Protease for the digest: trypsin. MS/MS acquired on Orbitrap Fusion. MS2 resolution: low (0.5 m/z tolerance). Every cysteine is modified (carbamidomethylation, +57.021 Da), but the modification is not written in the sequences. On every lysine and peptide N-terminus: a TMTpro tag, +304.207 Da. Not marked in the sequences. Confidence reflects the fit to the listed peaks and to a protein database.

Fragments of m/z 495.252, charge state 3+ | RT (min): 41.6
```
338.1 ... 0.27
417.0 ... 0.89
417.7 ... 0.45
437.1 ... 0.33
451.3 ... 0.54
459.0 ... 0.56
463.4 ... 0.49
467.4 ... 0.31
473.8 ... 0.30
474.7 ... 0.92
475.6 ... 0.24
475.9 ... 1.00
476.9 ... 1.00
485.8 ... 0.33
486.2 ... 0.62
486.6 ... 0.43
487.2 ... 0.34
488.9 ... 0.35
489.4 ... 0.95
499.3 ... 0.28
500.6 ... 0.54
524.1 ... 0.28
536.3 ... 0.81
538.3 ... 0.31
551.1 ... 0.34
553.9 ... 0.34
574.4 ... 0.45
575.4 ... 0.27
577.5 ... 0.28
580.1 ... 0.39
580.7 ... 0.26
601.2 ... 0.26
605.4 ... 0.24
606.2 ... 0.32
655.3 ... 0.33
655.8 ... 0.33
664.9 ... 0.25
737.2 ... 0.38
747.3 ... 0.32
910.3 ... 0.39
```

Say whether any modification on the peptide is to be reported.
None.

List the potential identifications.
* ACPGGYHVYR: 0.99

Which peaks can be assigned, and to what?
338.1 → y2
437.1 → y3
474.7 → y8^2
489.4 → precursor-18^3
524.1 → b7^2
536.3 → b2
574.4 → y4
605.4 → a3
655.8 → b9^2
737.2 → y5
747.3 → b5
910.3 → b6

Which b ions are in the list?
b2, b5, b6, b7 and b9.

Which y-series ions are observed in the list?
y2, y3, y4, y5 and y8.